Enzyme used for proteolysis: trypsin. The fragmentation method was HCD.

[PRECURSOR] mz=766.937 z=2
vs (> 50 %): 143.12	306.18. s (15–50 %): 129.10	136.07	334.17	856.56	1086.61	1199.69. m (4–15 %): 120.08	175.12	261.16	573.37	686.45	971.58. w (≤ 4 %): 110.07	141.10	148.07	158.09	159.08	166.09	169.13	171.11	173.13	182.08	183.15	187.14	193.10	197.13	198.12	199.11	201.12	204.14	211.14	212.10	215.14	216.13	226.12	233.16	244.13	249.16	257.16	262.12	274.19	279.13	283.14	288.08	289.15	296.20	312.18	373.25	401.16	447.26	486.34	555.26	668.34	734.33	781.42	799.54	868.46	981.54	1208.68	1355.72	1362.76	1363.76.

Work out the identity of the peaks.
175.12 → y1
274.19 → y2
373.25 → y3
486.34 → y4
573.37 → y5
686.45 → y6
799.54 → y7
856.56 → y8
971.58 → y9
1086.61 → y10
1199.69 → y11
1362.76 → y12
171.11 → b1
334.17 → b2
447.26 → b3
734.33 → b6
158.09 → y1-NH3
257.16 → y2-NH3
143.12 → a1
306.18 → a2
173.13 → int. IS-CO
201.12 → int. IS
288.08 → int. DDG
401.16 → int. IDDG
136.07 → imm. Y
1363.76 → y12 isotope

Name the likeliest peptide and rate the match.
[Carbamidomethyl]-IYIDDGLISLVVR - high, 85%

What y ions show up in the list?
y1, y2, y3, y4, y5, y6, y7, y8, y9, y10, y11 and y12.